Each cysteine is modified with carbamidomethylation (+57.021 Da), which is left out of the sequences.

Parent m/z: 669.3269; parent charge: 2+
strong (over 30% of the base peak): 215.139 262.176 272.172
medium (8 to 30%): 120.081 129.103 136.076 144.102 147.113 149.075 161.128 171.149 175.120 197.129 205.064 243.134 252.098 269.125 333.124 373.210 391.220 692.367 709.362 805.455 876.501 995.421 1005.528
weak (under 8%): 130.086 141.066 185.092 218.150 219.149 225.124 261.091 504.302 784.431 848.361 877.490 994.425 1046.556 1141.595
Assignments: y1-H2O (129.10) | y1-NH3 (130.09) | b2-CH4SO (141.07) | y1 (147.11) | b2 (205.06) | b3-CH4SO (269.13) | b3 (333.12) | y3-H2O (373.21) | y3 (391.22) | y4 (504.30) | y6 (692.37) | y7 (805.46) | y8 (876.50) | y9 (1005.53)
Assignment: M(ox)GQEALGMIE(me)TK (confidence 40%)
Neutral mass: 1336.639 Da

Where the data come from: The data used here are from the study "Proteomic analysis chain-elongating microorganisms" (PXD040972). Proteolysis was carried out with trypsin. Fragment spectra were generated by HCD and measured on Q Exactive.